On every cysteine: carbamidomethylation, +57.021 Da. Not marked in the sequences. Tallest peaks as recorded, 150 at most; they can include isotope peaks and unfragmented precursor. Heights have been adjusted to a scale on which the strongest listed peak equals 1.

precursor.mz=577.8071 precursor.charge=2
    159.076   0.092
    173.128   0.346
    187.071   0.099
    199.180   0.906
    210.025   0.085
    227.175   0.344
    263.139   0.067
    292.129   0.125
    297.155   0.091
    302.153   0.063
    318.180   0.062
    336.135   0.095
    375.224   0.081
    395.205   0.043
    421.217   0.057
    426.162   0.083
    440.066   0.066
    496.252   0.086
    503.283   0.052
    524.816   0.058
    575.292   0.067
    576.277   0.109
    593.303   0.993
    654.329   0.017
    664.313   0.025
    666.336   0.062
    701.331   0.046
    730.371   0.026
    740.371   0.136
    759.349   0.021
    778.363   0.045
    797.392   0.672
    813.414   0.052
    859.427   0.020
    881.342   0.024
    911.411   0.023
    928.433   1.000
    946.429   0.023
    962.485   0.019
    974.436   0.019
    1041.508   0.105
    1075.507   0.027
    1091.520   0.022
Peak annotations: 395.205 is y3, 496.252 is y4, 593.303 is y5, 297.155 is y5++, 740.371 is y6, 797.392 is y7, 928.433 is y8, 1041.508 is y9, 227.175 is b2, 575.292 is y5-H2O, 911.411 is y8-NH3, 962.485 is b9-H2O, 199.180 is a2, 302.153 is LMG internal, 336.135 is MGF internal
ID: LLMGFPTYGR, confident, 99%
Precursor mass error: +3.7 ppm
Bonds covered: 7 of 9
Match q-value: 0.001
Protein: chitinase (chia.1, A0A1S3P6P2)
Position in protein: 261-270
Taxon: Salmo salar
Neutral mass: 1153.600 Da
Order taken from the database: Y8-R10

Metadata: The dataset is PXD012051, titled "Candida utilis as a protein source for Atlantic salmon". The origin of the sample is Salmo salar. Experimental condition: material: blood plasma. The proteins had been digested by trypsin. Analysis was carried out on Q Exactive.